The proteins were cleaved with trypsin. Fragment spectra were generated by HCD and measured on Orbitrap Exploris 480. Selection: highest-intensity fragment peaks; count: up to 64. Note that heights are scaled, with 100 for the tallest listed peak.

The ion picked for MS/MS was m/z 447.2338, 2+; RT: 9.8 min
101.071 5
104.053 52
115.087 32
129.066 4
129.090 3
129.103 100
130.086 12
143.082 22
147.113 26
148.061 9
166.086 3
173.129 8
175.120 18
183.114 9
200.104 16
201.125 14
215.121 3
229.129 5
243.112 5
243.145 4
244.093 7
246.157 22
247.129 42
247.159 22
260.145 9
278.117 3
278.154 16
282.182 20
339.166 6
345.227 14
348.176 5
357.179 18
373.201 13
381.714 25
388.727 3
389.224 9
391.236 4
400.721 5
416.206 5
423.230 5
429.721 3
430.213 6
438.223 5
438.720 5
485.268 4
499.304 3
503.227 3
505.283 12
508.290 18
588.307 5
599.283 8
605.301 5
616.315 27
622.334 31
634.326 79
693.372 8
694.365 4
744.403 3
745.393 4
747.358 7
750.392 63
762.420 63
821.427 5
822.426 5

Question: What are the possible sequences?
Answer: MKENLMK
ID confidence: 0.99

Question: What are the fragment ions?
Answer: [(104.053, "immonium M"), (129.103, "y1-H2O"), (130.086, "y1-NH3"), (147.113, "y1"), (260.145, "b2"), (278.154, "y2"), (339.166, "int. ENL-H2O"), (357.179, "int. ENL"), (373.201, "y6-NH3++"), (381.714, "y6++"), (391.236, "y3"), (438.720, "prec-NH3++"), (503.227, "b4"), (505.283, "y4"), (599.283, "b5-NH3"), (616.315, "b5"), (634.326, "y5"), (745.393, "y6-NH3"), (747.358, "b6"), (762.420, "y6")]
Probably mixed in: AAGANYVAR [z=2] - b2 143.082, y1 175.120, b3 200.104, y2 246.157, y3 345.227, y4 508.290, y5 622.334, y6 693.372, y7 750.392, y8 821.427